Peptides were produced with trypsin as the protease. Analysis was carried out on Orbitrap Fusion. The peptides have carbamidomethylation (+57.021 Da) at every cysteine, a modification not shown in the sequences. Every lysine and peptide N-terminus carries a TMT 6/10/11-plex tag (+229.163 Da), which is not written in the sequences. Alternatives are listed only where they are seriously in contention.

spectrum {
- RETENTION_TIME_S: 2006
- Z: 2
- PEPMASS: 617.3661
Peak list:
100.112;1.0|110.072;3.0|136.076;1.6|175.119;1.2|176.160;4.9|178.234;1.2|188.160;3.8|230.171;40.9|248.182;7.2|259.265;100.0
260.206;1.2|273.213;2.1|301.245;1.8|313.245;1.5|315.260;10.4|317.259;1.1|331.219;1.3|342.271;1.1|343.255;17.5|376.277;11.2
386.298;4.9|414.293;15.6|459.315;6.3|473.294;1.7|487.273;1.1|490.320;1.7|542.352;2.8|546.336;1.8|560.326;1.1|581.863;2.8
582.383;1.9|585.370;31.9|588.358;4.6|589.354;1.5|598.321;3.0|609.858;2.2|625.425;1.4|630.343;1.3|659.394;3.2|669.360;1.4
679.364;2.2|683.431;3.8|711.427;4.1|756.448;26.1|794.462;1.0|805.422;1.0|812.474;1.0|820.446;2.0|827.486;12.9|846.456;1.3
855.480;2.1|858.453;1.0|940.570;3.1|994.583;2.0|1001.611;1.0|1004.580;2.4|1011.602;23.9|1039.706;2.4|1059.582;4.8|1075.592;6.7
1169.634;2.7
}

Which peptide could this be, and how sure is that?
  LAPAEM[+15.9949]K | secure

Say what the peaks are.
230.171 (tag ion), 315.260 (a1), 343.255 (b1), 376.277 (y1), 386.298 (a2), 414.293 (b2), 459.315 (y2-CH4SO), 582.383 (b4), 585.370 (precursor-CH4SO++), 588.358 (y3-CH4SO), 659.394 (y4-CH4SO), 683.431 (a5), 711.427 (b5), 756.448 (y5-CH4SO), 794.462 (b6-CH4SO), 820.446 (y5), 827.486 (y6-CH4SO)

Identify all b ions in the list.
b1, b2, b4 and b5.

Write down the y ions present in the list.
y1 and y5.

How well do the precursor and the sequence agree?
Taking 617.3675 as the calculated m/z, the error equals -2.3 ppm.

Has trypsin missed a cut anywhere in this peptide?
Count: 0.